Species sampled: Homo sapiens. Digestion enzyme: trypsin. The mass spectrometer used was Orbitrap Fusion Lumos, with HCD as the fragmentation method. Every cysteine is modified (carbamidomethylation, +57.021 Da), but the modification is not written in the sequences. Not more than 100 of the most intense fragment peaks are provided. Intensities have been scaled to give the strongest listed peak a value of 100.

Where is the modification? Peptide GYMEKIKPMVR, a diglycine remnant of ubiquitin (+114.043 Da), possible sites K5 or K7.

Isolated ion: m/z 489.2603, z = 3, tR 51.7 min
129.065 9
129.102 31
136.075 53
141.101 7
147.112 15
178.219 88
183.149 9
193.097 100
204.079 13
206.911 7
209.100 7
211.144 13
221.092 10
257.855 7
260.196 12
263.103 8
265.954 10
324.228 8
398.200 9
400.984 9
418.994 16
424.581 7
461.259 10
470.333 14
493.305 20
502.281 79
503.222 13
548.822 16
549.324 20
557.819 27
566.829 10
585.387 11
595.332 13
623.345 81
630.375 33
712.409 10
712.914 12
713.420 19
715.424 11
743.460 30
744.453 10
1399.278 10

The evidence from y_5 at 630.375 and y_6 at 743.460 fits K5 and not K7. The modification is located at K5, i.e. GYMEK(gg)IKPMVR.

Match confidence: 99%
Marked peaks: 193.10 a_2, 623.35 y_9++, 502.28 y_4, 136.08 immonium Y, 630.38 y_5, 743.46 y_6, 557.82 y_8++, 549.32 y_8-H2O++ 13C, 493.31 y_7++, 548.82 y_8-H2O++, 221.09 b_2